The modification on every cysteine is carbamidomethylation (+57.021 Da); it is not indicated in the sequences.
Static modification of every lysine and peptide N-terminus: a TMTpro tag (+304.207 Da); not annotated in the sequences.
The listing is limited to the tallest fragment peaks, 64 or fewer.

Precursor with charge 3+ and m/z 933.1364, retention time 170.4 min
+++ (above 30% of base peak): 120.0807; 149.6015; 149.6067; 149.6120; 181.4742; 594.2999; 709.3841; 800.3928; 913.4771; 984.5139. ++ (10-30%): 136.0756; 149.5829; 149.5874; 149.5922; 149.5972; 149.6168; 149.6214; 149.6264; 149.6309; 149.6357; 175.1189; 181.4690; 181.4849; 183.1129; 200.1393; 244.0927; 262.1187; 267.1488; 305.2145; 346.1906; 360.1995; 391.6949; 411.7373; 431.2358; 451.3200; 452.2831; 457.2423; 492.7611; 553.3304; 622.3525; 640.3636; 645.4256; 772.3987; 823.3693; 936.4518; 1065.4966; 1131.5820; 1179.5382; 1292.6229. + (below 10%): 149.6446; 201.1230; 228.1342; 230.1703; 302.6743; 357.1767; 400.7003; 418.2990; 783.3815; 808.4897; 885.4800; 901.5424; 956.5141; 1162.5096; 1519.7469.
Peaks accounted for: 175.1189 (y1); 360.1995 (y3); 431.2358 (y4); 594.2999 (y5); 823.3693 (y7); 936.4518 (y8); 1065.4966 (y9); 1179.5382 (y10); 1292.6229 (y11); 1519.7469 (y13); 452.2831 (b1); 553.3304 (b2); 640.3636 (b3); 800.3928 (b4); 913.4771 (b5); 984.5139 (b6); 1131.5820 (b7); 1162.5096 (y10-NH3); 622.3525 (b3-H2O); 772.3987 (a4); 885.4800 (a5); 956.5141 (a6); 200.1393 (int. NI-CO); 228.1342 (int. NI); 244.0927 (int. NE); 262.1187 (int. FN); 357.1767 (int. LNE); 120.0807 (imm F); 136.0756 (imm Y); 305.2145 (intact tag)
Interpretation: FTSCIAFFNILNELNDYAGQR
Confidence in the match: very high
Molecular formula: C120[13C]7H190N30[15N]2O37S
Theoretical neutral mass: 2796.3866 Da
Mass error: +0.3 ppm
Intensity explained: 55%
Neutral mass: 2796.387 Da
Residues whose order the peaks leave open: N9-I10, N15-D16, G19-Q20

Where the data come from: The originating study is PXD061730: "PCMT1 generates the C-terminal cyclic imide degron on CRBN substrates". Species in the dataset: Homo sapiens and Mus musculus. Conditions of this sample: run type: fraction series; material: hippocampus; tmt channels: wild type and Crbn knockout mice (4 each); fraction: 14. Peptides were produced with trypsin as the protease. Recorded with HCD fragmentation (instrument: Orbitrap Eclipse).